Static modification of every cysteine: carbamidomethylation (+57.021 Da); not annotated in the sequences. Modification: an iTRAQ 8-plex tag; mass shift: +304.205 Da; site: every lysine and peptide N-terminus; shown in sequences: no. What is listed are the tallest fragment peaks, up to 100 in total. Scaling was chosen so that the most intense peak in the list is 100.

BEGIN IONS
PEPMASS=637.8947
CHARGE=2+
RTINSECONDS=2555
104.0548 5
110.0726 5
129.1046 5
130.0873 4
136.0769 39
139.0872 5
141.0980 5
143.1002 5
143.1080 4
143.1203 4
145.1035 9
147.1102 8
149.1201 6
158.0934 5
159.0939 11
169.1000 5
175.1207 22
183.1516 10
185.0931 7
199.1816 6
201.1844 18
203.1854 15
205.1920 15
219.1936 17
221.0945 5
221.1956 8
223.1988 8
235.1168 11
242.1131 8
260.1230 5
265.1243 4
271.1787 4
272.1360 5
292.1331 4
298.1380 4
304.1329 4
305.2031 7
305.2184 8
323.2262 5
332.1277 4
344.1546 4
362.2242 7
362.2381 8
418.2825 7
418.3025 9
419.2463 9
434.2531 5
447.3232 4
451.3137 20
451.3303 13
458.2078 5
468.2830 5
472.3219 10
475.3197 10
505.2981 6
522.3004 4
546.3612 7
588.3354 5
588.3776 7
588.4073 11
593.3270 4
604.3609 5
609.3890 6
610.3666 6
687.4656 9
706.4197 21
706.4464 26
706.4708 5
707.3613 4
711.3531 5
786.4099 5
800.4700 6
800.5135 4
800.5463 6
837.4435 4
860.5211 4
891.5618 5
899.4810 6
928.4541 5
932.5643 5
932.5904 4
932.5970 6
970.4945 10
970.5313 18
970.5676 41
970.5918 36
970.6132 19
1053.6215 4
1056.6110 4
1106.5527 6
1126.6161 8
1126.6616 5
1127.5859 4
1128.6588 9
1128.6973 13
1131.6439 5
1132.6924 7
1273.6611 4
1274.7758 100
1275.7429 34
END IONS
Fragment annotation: 175.1207 is y1; 588.3354 is y4; 800.4700 is y6; 362.2381 is b1; 475.3197 is b2; 588.4073 is b3; 687.4656 is b4; 800.5463 is b5; 158.0934 is y1-NH3; 272.1360 is y2-NH3; 458.2078 is y3-NH3; 447.3232 is a2; 159.0939 is Imm-W
Hits:
1. GLLVIWNR [0.90]
Elemental formula: C53[13C]7H99N16[15N]O13; Error: -5.1 ppm; Backbone bonds with an ion: 6 of 7

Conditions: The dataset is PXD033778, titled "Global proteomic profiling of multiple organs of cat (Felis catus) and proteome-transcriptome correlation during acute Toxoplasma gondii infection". This one is from Felis catus. Sample conditions: time: 7 days post-infection. Digestion protease: trypsin. Acquired on TripleTOF 5600.